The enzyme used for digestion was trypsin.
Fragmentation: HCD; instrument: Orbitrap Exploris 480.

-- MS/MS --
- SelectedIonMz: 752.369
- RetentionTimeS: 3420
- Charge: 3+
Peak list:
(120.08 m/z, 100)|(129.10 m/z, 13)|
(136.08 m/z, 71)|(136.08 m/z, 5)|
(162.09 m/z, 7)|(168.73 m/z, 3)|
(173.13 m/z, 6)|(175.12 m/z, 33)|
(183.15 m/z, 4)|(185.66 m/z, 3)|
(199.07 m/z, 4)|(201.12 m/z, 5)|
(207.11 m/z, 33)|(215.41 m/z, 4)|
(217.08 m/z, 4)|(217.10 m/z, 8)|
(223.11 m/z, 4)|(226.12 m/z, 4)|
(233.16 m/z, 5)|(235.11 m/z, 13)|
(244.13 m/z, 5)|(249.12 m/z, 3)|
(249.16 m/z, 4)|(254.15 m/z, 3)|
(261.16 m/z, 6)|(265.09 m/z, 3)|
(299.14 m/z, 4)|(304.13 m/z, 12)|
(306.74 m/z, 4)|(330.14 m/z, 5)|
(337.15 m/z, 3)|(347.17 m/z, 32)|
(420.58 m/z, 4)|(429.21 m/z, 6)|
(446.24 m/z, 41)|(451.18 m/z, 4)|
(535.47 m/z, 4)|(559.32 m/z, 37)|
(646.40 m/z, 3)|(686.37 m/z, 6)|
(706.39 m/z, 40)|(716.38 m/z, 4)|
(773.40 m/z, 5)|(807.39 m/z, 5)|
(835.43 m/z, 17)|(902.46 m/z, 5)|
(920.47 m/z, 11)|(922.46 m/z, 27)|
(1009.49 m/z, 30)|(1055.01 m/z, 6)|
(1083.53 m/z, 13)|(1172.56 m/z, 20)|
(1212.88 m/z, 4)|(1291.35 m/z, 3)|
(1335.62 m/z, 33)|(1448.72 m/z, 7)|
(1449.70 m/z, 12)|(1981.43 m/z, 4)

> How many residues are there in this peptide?
A total of 19 residues.

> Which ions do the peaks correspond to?
y1+ +R 175.12; y3+ +GD 347.17; y4+ +V 446.24; y5+ +L 559.32; y6+ +F 706.39; y7+ +E 835.43; y8+ +S 922.46; y9+ +S 1009.49; y10+ +Y 1172.56; y11+ +Y 1335.62; b2+ +FS 235.11; b7+ 807.39; b8+ +I 920.47; b9+ +Y 1083.53; y3-NH3+ 330.14; y4-NH3+ 429.21; b2-H2O+ 217.10; b3-H2O+ 304.13; b8-H2O+ 902.46; a2+ 207.11; int SL-CO 173.13; int SE-H2O 199.07; int SL 201.12; int SE 217.08; int FL-CO 233.16; int DK 244.13; int FL 261.16; int SSEF 451.18; immonium F 120.08; immonium Y 136.08

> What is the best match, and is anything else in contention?
FSSLEDKIYYSSEFLVGDR
Reliability: confident, 99%

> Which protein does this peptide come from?
MATH domain-containing protein (HID58_031967, A0ABQ8BWT5, Brassica napus), residues 544 to 562; the same sequence is also encoded elsewhere (other genes: 3).